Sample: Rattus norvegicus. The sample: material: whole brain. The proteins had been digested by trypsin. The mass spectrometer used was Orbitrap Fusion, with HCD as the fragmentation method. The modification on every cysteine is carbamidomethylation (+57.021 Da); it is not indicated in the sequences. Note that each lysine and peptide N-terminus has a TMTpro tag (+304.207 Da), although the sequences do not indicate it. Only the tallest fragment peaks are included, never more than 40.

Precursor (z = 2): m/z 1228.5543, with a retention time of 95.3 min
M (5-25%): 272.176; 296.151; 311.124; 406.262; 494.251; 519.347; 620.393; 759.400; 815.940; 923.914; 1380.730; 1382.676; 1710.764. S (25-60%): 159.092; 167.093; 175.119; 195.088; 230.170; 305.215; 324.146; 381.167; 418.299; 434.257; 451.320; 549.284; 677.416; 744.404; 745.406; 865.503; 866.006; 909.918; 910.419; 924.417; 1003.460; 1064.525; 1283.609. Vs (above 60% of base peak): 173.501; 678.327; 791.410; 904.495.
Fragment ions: y2 +YE = 311.124, b1 +E = 434.257, b2 +D = 549.284, b3 +E = 678.327, b4 +L = 791.410, b5 +L = 904.495, b6 +C = 1064.525, b13^2 = 923.914, a1 = 406.262, int GHW = 381.167, int GHWL = 494.251, imm(W) = 159.092, intact tag = 305.215
Potential peptides:
  EDELLCWEDSAGHWLYE [99%]
Mods: only the fixed ones
Formula: C104[13C]7H155N23[15N]2O36S
Protein: Nucleoside diphosphate kinase (Nme3, A6HCY6)
Location: 153-169
Species: Rattus norvegicus
Precursor neutral mass: 2455.094 Da
Residues whose order the peaks leave open: W7-H13, W14-L15, Y16-E17